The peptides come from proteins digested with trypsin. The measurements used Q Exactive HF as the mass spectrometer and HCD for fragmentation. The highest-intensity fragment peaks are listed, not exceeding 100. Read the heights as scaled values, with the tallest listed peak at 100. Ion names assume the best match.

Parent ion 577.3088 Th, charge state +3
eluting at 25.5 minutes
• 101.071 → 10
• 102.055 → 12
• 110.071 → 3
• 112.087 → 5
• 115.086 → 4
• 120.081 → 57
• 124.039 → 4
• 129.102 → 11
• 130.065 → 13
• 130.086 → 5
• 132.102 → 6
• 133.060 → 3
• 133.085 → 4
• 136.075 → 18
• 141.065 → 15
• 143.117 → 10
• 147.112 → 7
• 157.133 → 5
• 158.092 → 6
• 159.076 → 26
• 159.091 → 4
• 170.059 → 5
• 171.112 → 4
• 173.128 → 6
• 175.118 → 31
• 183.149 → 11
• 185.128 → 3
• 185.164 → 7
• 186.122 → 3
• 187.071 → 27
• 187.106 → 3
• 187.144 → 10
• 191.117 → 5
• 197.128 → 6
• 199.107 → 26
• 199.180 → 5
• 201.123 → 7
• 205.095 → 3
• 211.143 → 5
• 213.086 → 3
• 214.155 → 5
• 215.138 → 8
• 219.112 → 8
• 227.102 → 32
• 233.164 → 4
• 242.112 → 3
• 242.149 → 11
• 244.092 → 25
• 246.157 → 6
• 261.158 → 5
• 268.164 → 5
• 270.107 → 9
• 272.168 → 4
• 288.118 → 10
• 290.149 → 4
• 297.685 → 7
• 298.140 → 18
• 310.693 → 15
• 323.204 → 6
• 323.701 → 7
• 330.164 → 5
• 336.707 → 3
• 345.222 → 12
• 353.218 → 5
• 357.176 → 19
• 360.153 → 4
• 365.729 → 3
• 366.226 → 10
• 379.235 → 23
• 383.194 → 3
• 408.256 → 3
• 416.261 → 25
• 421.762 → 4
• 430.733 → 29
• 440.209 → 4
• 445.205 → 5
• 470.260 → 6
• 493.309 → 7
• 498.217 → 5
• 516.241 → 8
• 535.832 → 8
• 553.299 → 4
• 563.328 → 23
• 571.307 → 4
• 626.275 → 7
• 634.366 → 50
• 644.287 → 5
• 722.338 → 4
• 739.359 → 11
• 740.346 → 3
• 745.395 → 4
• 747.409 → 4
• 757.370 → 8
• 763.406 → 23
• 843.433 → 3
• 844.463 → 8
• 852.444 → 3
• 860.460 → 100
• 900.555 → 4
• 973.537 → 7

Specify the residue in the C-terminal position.
R, arginine.

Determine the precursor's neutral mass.
1728.905 Da = 3 × (m/z − 1.00728).

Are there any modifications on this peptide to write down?
Negative.

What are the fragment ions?
| m/z | ion |
|---|---|
| 175.12 | y1+ +R |
| 246.16 | y2+ +A |
| 345.22 | y3+ +V |
| 416.26 | y4+ +A |
| 563.33 | y5+ +F |
| 634.37 | y6+ +A |
| 763.41 | y7+ +E |
| 860.46 | y8+ +P |
| 430.73 | y8++ |
| 973.54 | y9+ +L |
| 187.07 | b2+ +GE |
| 288.12 | b3+ +T |
| 644.29 | b6+ +LDQ |
| 757.37 | b7+ +L |
| 158.09 | y1-NH3+ |
| 745.40 | y7-H2O+ |
| 843.43 | y8-NH3+ |
| 270.11 | b3-H2O+ |
| 383.19 | b4-H2O+ |
| 498.22 | b5-H2O+ |
| 626.28 | b6-H2O+ |
| 739.36 | b7-H2O+ |
| 740.35 | b7-NH3+ |
| 852.44 | b8-H2O+ |
| 159.08 | a2+ |
| 571.31 | parent-H2O+++ |
| 143.12 | internal-AV-CO |
| 171.11 | internal-AV |
| 183.15 | internal-LP-CO |
| 187.14 | internal-TL-CO |
| 191.12 | internal-AF-CO |
| 197.13 | internal-TL-H2O |
| 199.11 | internal-PE-CO |
| 211.14 | internal-LP |
| 214.16 | internal-QL-CO |
| 215.14 | internal-TL |
| 219.11 | internal-AF |
| 227.10 | internal-PE |
| 242.15 | internal-QL |
| 244.09 | internal-DQ |
| 290.15 | internal-AFA |
| 298.14 | internal-PEA |
| 330.16 | internal-TLD |
| 357.18 | internal-LDQ |
| 445.21 | internal-PEAF |
| 470.26 | internal-LDQL |
| 516.24 | internal-PEAFA |
| 101.07 | imm(Q) |
| 102.06 | imm(E) |
| 112.09 | imm(R-NH3) |
| 120.08 | imm(F) |

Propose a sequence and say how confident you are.
GETLDQLLPEAFAVAR - firm

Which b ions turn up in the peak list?
b2, b3, b6 and b7.

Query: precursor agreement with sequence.
From the calculated m/z, 577.3088, an error of 0.0 ppm follows.

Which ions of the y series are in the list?
y1, y2, y3, y4, y5, y6, y7, y8 and y9.